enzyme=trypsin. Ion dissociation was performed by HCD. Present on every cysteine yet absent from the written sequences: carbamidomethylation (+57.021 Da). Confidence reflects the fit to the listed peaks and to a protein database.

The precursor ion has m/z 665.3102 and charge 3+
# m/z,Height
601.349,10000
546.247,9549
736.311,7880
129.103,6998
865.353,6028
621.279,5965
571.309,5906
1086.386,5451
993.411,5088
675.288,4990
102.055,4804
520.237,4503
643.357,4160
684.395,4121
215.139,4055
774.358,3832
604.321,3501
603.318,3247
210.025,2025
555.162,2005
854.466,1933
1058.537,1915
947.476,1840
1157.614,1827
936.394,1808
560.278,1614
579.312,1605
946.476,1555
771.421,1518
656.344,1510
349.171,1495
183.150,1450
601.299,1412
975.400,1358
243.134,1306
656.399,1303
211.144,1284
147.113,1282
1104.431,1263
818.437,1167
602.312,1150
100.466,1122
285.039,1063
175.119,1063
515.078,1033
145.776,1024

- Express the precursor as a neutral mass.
  By the relation M = (m/z − 1.00728) × 3, M is 1992.909 Da.

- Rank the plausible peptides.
  KLEEALSTEGAEDTGNSDK, probability 99%

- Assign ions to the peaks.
  147.113: y1, 349.171: y3, 520.237: y5, 621.279: y6, 736.311: y7, 865.353: y8, 936.394: y9, 993.411: y10, 571.309: b5, 684.395: b6, 771.421: b7, 1058.537: b10, 129.103: y1-H2O, 975.400: y10-H2O, 854.466: b8-H2O, 656.399: a6, 102.055: immonium E

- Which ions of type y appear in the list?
  y1, y3, y5, y6, y7, y8, y9 and y10.

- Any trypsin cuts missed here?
  The missed-cleavage count is 1, with no cut after K1.